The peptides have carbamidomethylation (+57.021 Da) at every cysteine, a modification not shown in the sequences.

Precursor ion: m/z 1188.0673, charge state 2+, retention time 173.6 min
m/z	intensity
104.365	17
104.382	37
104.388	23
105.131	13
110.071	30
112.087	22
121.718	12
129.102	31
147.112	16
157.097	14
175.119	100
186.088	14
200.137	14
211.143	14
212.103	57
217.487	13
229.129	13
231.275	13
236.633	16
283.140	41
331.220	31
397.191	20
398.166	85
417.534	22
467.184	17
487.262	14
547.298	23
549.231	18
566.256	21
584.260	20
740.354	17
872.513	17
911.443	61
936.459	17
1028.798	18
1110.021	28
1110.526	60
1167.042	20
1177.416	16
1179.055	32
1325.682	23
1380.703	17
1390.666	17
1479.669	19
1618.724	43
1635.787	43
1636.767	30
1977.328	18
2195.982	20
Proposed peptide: GVPNADSVPMPAEVFSTESERR
Confidence in the match: 90%
Mods: none | Chemical formula: C100H159N29O36S | Error: -1.0 ppm | Share of listed intensity explained: 48% | Bond coverage: 6 of 21 | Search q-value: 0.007 | Protein: Trigger factor (tig, Q7WK84) | Protein positions: 328-349 | Taxon: Bordetella bronchiseptica | Observed mass: 2374.120 Da
Ion assignments:
y1 175.119
y2 331.220
y4 547.298
y14 1635.787
y16++ 911.443
y20++ 1110.021
b2 157.097
b8 740.354
y12-NH3 1390.666
a2 129.102
precursor-H2O++ 1179.055
internal PNA 283.140
internal PMPA 397.191
internal PNAD 398.166
imm. R-NH3 112.087
y20++ 13C 1110.526

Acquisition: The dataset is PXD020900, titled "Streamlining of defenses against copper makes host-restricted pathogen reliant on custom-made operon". Material from Bordetella bronchiseptica was analysed. Conditions of this sample: material: cells; medium: Stainer-Scholte medium. The proteins underwent trypsin digestion. The instrument used was Q Exactive.